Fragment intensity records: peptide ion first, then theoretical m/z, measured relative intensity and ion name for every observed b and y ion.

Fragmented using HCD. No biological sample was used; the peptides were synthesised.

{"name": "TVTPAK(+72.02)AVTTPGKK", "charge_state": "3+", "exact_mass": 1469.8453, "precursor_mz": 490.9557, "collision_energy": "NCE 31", "peak_list": [[147.113, 17, "y1"], [201.123, 52, "b2"], [265.668, 1, "y5++"], [275.208, 1, "y2"], [302.171, 8, "b3"], [332.229, 3, "y3"], [335.692, 1, "b6++"], [365.727, 2, "y7++"], [371.211, 3, "b7++"], [399.224, 5, "b4"], [401.245, 1, "y8++"], [429.282, 38, "y4"], [470.261, 16, "b5"], [471.269, 7, "b9++"], [501.303, 1, "y9++"], [530.330, 8, "y5"], [536.822, 16, "y10++"], [585.348, 29, "y11++"], [631.377, 25, "y6"], [635.872, 100, "y12++"], [670.377, 10, "b6"], [741.414, 5, "b7"], [801.483, 26, "y8"], [1001.599, 11, "y9"], [1072.636, 7, "y10"], [1169.689, 3, "y11"]]}

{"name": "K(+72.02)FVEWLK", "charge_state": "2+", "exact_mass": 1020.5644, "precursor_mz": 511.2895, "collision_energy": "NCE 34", "peak_list": [[147.113, 54, "y1"], [260.197, 34, "y2"], [348.192, 32, "b2"], [446.276, 44, "y3"], [447.260, 26, "b3"], [575.319, 34, "y4"], [576.303, 12, "b4"], [674.387, 100, "y5"], [762.382, 5, "b5"], [821.456, 83, "y6"]]}

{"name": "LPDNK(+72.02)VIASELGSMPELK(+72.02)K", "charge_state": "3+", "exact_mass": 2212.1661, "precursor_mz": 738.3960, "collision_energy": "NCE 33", "peak_list": [[147.113, 46, "y1"], [211.144, 14, "b2"], [343.708, 13, "y5++"], [347.229, 30, "y2"], [440.214, 11, "b4"], [460.313, 15, "y3"], [640.330, 18, "b5"], [686.408, 100, "y5"], [739.398, 54, "b6"], [817.449, 17, "y6"], [852.483, 27, "b7"], [904.481, 13, "y7"], [923.520, 13, "b8"], [961.502, 66, "y8"], [1074.586, 12, "y9"], [1139.594, 19, "b10"]]}

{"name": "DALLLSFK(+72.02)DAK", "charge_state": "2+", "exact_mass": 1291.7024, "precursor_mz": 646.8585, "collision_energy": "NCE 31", "peak_list": [[147.113, 19, "y1"], [187.071, 73, "b2"], [218.150, 12, "y2"], [300.155, 100, "b3"], [333.177, 21, "y3"], [413.239, 30, "b4"], [497.284, 1, "y8++"], [526.324, 1, "b5"], [533.293, 12, "y4"], [538.287, 1, "b9++"], [573.806, 1, "b10++"], [613.356, 2, "b6"], [680.361, 26, "y5"], [767.393, 79, "y6"], [880.477, 85, "y7"], [960.540, 1, "b8"], [993.562, 40, "y8"], [1075.567, 1, "b9"], [1106.646, 4, "y9"]]}

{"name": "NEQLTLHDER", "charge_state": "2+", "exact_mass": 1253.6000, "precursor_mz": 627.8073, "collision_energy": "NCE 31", "peak_list": [[175.119, 100, "y1"], [244.093, 21, "b2"], [304.162, 31, "y2"], [372.151, 14, "b3"], [419.188, 17, "y3"], [485.235, 7, "b4"], [506.265, 14, "y8++"], [556.247, 10, "y4"], [586.283, 5, "b5"], [669.331, 16, "y5"], [699.367, 1, "b6"], [770.379, 20, "y6"], [836.426, 1, "b7"], [883.463, 19, "y7"], [951.453, 1, "b8"], [1011.522, 10, "y8"], [1080.496, 2, "b9"], [1140.564, 2, "y9"]]}

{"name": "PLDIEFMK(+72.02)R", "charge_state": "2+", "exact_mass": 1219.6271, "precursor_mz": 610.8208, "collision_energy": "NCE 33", "peak_list": [[175.119, 13, "y1"], [211.144, 15, "b2"], [326.171, 47, "b3"], [327.176, 4, "y4++"], [375.235, 3, "y2"], [439.255, 3, "b4"], [506.276, 7, "y3"], [568.298, 3, "b5"], [653.344, 27, "y4"], [715.366, 1, "b6"], [782.387, 44, "y5"], [895.471, 36, "y6"], [1010.498, 100, "y7"], [1123.582, 41, "y8"]]}

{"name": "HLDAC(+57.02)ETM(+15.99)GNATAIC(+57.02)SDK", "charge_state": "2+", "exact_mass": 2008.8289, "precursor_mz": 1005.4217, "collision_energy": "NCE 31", "peak_list": [[147.113, 21, "y1"], [251.150, 100, "b2"], [262.140, 10, "y2"], [349.172, 14, "y3"], [366.177, 10, "b3"], [437.214, 11, "b4"]]}

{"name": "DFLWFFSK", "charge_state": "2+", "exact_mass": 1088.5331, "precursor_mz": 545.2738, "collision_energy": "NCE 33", "peak_list": [[147.113, 31, "y1"], [234.145, 64, "y2"], [263.103, 97, "b2"], [376.187, 9, "b3"], [381.213, 84, "y3"], [528.282, 78, "y4"], [714.361, 100, "y5"], [827.445, 62, "y6"]]}

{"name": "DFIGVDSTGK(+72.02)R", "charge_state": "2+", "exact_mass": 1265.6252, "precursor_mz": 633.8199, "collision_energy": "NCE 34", "peak_list": [[175.119, 19, "y1"], [263.103, 39, "b2"], [375.235, 1, "y2"], [376.187, 6, "b3"], [432.257, 6, "y3"], [433.208, 8, "b4"], [502.772, 1, "y9++"], [532.277, 1, "b5"], [533.304, 5, "y4"], [620.336, 32, "y5"], [647.304, 1, "b6"], [735.363, 51, "y6"], [834.432, 16, "y7"], [891.453, 100, "y8"], [1004.537, 15, "y9"]]}

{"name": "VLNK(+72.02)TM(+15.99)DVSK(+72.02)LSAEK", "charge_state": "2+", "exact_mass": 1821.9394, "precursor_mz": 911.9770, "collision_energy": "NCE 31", "peak_list": [[147.113, 44, "y1"], [213.160, 57, "b2"], [276.155, 25, "y2"], [327.203, 45, "b3"], [347.193, 38, "y3"], [434.225, 100, "y4"], [527.319, 42, "b4"], [547.309, 61, "y5"], [598.297, 7, "y10++"], [628.366, 20, "b5"], [747.425, 10, "y6"], [748.879, 21, "y12++"], [774.403, 10, "b13++"], [775.402, 6, "b6"], [805.901, 32, "y13++"], [834.457, 85, "y7"], [862.443, 10, "y14++"], [890.429, 9, "b7"], [933.525, 25, "y8"], [989.497, 6, "b8"], [1048.552, 52, "y9"], [1195.588, 64, "y10"], [1296.635, 88, "y11"], [1496.751, 9, "y12"], [1610.794, 11, "y13"]]}

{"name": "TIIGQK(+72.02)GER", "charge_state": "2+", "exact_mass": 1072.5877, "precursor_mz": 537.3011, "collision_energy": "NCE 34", "peak_list": [[175.119, 6, "y1"], [215.139, 35, "b2"], [304.162, 1, "y2"], [328.223, 1, "b3"], [345.182, 1, "y5++"], [361.183, 6, "y3"], [373.693, 2, "y6++"], [385.245, 1, "b4"], [430.235, 39, "y7++"], [513.303, 2, "b5"], [561.299, 10, "y4"], [689.358, 6, "y5"], [746.379, 63, "y6"], [859.463, 100, "y7"], [972.547, 1, "y8"]]}

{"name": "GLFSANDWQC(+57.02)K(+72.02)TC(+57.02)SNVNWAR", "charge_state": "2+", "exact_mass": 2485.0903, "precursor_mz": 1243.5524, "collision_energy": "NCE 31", "peak_list": [[171.113, 11, "b2"], [175.119, 63, "y1"], [246.156, 67, "y2"], [318.181, 19, "b3"], [405.213, 11, "b4"], [432.235, 45, "y3"], [476.250, 7, "b5"], [546.278, 100, "y4"], [590.293, 5, "b6"], [645.347, 30, "y5"], [705.320, 13, "b7"], [740.830, 1, "b12++"], [759.390, 21, "y6"], [846.422, 47, "y7"], [864.361, 2, "b14++"], [891.396, 2, "y13++"], [891.400, 15, "b8"], [948.909, 3, "y14++"], [1019.458, 5, "b9"], [1041.449, 3, "y16++"], [1107.500, 1, "y9"], [1156.497, 1, "b19++"], [1158.500, 1, "y18++"], [1379.605, 1, "b11"], [1480.653, 1, "b12"], [1595.705, 1, "y12"], [1896.812, 15, "y14"], [2010.854, 6, "y15"], [2081.892, 1, "y16"]]}

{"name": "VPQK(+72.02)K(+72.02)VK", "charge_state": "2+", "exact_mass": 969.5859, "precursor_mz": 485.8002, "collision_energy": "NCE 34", "peak_list": [[147.113, 6, "y1"], [197.128, 3, "b2"], [246.181, 2, "y2"], [325.187, 1, "b3"], [363.213, 1, "b5++"], [387.740, 2, "y5++"], [436.266, 100, "y6++"], [446.297, 6, "y3"], [525.303, 1, "b4"], [646.413, 17, "y4"], [725.419, 7, "b5"], [774.472, 19, "y5"], [824.488, 1, "b6"], [871.525, 20, "y6"]]}